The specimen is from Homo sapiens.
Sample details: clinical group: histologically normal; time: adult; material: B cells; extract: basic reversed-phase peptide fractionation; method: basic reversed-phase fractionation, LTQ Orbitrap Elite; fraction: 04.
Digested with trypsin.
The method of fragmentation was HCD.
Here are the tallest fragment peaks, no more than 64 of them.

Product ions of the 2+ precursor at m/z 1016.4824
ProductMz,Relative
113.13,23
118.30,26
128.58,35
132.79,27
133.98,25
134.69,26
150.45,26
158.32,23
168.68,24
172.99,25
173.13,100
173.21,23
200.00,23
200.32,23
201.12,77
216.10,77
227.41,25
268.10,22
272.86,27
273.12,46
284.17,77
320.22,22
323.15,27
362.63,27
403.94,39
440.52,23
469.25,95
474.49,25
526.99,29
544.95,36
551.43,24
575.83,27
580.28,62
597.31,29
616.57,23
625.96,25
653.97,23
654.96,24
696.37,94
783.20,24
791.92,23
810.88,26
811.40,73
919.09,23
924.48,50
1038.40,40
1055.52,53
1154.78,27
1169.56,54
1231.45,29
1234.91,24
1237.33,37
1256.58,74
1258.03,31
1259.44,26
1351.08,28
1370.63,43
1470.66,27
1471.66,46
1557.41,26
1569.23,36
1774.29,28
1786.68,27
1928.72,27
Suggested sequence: SLSQGSTNSNMLDVQGGAHK selected as M+1
ID confidence: probable
Molecular formula: C81H135N27O32S | Calculated mass: 2029.9487 Da | Intensity explained: 43% | Measured neutral mass: 2030.950 Da (M+1 peak) | Residues the ladder does not order: S1-L2, S3-S6, G16-A18, H19-K20
Matched peaks:
a2+	173.13
b2+	201.12
int(SQG)	273.12
y2+	284.17
int(GGAH)	323.15
y5+	469.25
y6-NH3+	580.28
y6+	597.31
y7+	696.37
y8+	811.40
y9+	924.48
y10+	1055.52
y11+	1169.56
y12+	1256.58
y13+	1370.63
y14+	1471.66